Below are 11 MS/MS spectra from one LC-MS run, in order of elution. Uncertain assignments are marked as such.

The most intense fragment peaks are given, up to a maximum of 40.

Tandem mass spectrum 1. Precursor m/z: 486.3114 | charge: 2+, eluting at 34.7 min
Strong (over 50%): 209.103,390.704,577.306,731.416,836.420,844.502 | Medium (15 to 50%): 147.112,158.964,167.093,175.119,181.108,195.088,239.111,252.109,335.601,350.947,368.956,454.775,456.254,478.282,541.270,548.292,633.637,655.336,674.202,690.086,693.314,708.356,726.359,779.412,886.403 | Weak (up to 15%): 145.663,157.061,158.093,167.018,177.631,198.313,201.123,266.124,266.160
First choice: no reliable match

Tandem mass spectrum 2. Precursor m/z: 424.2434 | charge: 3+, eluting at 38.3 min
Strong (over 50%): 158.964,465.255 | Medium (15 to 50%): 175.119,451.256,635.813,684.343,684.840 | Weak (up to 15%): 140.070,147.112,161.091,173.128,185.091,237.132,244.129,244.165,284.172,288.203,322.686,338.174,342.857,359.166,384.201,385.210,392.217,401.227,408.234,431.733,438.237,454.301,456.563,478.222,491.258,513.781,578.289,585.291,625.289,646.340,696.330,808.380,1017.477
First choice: unknown

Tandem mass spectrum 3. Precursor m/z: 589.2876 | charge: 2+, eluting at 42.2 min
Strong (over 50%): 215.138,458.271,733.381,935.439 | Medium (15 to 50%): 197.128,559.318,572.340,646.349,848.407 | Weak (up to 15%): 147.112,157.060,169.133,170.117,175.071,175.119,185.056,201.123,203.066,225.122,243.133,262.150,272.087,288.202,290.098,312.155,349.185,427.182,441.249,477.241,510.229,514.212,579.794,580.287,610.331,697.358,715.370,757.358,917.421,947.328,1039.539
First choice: EISDSSTPVSR
Estimated confidence: 99%
Runners-up: none found
Explained peaks: 935.44: y(9); 215.14: a(2); 458.27: y(4); 733.38: y(7); 646.35: y(6); 197.13: internal PV; 848.41: y(8); 559.32: y(5); 203.07: internal SD; 225.12: b(2)-H2O; 243.13: b(2); 175.12: y(1); 917.42: y(9)-H2O; 441.25: y(4)-NH3; 201.12: internal IS; 312.16: b(3)-H2O; 290.10: internal SDS; 262.15: y(2); 157.06: internal SS-H2O; 175.07: internal SS; 427.18: b(4)-H2O; 272.09: internal SDS-H2O; 514.21: b(5)-H2O; 580.29: parent-H2O²⁺; 715.37: y(7)-H2O; 169.13: internal PV-CO; 185.06: internal SD-H2O

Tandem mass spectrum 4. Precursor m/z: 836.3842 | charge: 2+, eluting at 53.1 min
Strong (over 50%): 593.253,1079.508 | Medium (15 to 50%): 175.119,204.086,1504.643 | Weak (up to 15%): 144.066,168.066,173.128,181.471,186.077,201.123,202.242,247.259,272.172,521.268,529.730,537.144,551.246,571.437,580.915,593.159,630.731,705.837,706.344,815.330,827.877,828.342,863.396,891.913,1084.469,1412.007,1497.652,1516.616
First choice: no peptide assigned

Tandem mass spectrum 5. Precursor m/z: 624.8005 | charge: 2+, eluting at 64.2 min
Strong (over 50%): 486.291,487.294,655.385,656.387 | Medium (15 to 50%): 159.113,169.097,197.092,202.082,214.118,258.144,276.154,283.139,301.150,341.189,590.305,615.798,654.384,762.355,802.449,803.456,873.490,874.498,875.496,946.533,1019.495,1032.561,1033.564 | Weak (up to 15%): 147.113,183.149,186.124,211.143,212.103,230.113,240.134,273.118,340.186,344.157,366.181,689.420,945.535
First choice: no confident match

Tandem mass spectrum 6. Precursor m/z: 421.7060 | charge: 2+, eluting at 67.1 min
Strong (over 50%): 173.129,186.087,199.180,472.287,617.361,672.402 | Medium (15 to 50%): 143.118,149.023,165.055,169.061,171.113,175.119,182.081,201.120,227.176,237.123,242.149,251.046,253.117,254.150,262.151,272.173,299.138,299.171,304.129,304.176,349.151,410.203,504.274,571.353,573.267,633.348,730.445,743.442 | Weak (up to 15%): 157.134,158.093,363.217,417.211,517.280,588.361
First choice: unidentified

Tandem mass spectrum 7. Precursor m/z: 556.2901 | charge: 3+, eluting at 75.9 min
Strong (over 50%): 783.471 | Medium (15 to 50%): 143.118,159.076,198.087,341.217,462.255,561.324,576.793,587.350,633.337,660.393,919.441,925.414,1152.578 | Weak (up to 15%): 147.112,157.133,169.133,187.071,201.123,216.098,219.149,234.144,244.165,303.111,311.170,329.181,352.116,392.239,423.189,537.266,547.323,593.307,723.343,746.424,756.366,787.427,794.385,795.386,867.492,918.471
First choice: AVSSGLPHMIEELQR
Estimated confidence: 90%
Runners-up: none found
Explained peaks: 633.34: y(10)²⁺; 143.12: a(2); 1152.58: y(9); 576.79: y(9)²⁺; 918.47: y(7); 787.43: y(6)

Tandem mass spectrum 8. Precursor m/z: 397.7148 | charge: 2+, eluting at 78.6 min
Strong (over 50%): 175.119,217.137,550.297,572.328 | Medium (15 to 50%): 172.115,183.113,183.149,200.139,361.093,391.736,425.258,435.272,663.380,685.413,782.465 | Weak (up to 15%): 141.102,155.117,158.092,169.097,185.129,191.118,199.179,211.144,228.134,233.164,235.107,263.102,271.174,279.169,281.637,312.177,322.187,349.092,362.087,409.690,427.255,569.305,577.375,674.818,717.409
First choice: not identified

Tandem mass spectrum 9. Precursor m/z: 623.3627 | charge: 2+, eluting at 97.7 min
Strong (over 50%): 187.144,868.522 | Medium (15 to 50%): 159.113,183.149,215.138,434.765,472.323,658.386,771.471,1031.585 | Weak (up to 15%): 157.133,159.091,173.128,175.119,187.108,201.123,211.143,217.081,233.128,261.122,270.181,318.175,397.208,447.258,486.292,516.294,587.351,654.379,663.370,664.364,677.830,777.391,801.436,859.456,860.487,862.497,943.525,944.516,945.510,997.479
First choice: no reliable match

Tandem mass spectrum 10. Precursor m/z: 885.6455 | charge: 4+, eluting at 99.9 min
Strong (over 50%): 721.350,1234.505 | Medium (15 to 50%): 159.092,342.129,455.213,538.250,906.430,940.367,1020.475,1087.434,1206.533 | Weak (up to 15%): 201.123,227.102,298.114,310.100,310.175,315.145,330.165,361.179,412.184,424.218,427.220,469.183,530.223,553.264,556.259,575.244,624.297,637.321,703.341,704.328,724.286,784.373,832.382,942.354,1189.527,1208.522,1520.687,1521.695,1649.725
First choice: unassigned

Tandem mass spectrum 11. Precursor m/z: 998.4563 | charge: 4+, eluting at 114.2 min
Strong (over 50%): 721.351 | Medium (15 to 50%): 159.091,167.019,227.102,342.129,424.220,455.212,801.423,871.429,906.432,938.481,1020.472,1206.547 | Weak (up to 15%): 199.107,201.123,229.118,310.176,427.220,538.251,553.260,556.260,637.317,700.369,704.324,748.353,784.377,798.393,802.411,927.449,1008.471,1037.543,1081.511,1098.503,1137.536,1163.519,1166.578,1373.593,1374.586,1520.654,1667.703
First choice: no confident match

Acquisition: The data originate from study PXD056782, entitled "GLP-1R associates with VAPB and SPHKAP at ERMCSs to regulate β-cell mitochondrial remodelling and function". Source species: Rattus norvegicus. The study asks how the activated GLP-1 receptor in pancreatic beta cells links to mitochondrial remodelling. Anti-FLAG co-immunoprecipitates from rat INS-1 832/3 cells stably expressing SNAP/FLAG-tagged human GLP-1R were analysed by label-free LC-MS/MS to define receptor interactors under vehicle versus brief agonist stimulation. Conditions of this sample: material: beta cell line (insulinoma cells); extract: anti-FLAG co-immunoprecipitate, on-bead tryptic digest. Digestion protease: trypsin. MS/MS on Q Exactive, fragmentation by HCD.